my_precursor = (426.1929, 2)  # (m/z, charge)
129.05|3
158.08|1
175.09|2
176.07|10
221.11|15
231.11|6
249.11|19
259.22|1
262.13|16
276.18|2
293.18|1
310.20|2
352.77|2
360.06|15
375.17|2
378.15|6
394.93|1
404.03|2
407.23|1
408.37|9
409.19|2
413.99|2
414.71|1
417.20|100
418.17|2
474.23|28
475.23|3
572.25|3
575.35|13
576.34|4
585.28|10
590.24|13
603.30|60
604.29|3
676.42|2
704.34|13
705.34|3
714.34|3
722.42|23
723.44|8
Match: FTEPDDK (confident)
PTMs: none
Formula: C37H54N8O15
Intensity explained: 76%
Cleavages seen: 5 of 6
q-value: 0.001
Order not fixed by the main ion series: D6-K7
Fragment ions: 129.05 y1-18; 221.11 a2; 231.11 b2-18; 249.11 b2; 262.13 y2; 360.06 y3-17 or b3-18; 378.15 b3; 417.20 precursor-18(2+); 474.23 y4; 475.23 b4; 572.25 b5-18; 585.28 y5-18; 590.24 b5; 603.30 y5; 604.29 y5 13C; 704.34 y6

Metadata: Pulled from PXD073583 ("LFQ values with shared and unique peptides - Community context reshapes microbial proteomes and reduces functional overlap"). Recorded for this sample: medium: YCFA medium. Digestion enzyme: trypsin. Fragmentation: CID. Fragment m/z values are accurate only to about 0.5.